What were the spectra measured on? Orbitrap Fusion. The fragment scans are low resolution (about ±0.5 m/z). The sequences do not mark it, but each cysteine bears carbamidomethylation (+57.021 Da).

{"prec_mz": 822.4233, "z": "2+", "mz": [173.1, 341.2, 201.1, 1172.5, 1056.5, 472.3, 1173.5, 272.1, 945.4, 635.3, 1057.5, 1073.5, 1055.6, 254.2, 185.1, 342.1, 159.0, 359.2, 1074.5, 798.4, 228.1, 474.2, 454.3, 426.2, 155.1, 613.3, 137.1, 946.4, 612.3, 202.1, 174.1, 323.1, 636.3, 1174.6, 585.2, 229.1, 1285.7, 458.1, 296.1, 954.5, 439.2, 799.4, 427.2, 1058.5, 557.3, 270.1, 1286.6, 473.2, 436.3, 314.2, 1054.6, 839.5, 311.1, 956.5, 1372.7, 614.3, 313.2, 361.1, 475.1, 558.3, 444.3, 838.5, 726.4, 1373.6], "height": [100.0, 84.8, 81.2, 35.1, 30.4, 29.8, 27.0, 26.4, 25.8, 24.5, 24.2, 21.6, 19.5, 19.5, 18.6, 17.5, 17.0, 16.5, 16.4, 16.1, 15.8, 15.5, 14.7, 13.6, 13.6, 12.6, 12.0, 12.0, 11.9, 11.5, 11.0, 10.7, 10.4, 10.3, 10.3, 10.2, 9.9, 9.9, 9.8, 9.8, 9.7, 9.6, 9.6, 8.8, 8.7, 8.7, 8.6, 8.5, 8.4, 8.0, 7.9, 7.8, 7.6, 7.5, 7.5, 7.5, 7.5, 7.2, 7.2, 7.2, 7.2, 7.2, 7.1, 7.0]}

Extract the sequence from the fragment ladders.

The 2+ precursor ion, m/z 822.4233, has neutral mass 1642.832 Da.

y fragments, read from the C-terminus, starting with one water and one proton (19.018):
y? 155.1: +136.1 = an unassigned stretch
y? 341.2: +186.1 = W
y? 635.3: +294.1 = a gap (could be F + F, or F + M(+15.99), or M + Y, or M(+15.99) + M(+15.99), in either order)
y? 798.4: +163.1 = Y
y? 945.4: +147.0 = F
y? 1073.5: +128.1 = K/Q
y? 1172.5: +99.0 = V
y? 1285.7: +113.2 = L/I
y? 1372.7: +87.0 = S
End of the y ladder to MH+: 271.1 = a gap (could be D + R, in either order)

b series, read from the N-terminus, starting from a proton (1.007):
b2 201.1: +200.1 = a gap (could be A + E, or L/I + S, or T + V, in either order)
b3 272.1: +71.0 = A
b4 359.2: +87.1 = S

Partial sequence: [200.1]ASLV(K/Q)FY[294.1]W[136.1]. Each L may be isoleucine.

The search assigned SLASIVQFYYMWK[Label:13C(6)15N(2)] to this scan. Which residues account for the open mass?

200.1 Da is SL, whose residues add up to 200.116.
294.1 Da is YM, whose residues add up to 294.104.
136.1 Da is K[Label:13C(6)15N(2)], whose residues add up to 136.109.
The peptide's calculated mass is 1642.831 Da.

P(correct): 99%
Matched peaks:
155.1  y1 +K[Label:13C(6)15N(2)]
341.2  y2 +W
635.3  y4 +YM
798.4  y5 +Y
945.4  y6 +F
1073.5  y7 +Q
1172.5  y8 +V
1285.7  y9 +I
1372.7  y10 +S
201.1  b2 +SL
272.1  b3 +A
359.2  b4 +S
137.1  y1-H2O
323.1  y2-H2O
1056.5  y7-NH3
254.2  b3-H2O
173.1  a2
444.3  a5
454.3  b5-H2O or y3-H2O
472.3  y3 or b5
159.0  W immonium
636.3  y4 M+1
799.4  y5 M+1
946.4  y6 M+1
1057.5  y7-NH3 M+1
1074.5  y7 M+1
1173.5  y8 M+1
1373.6  y10 M+1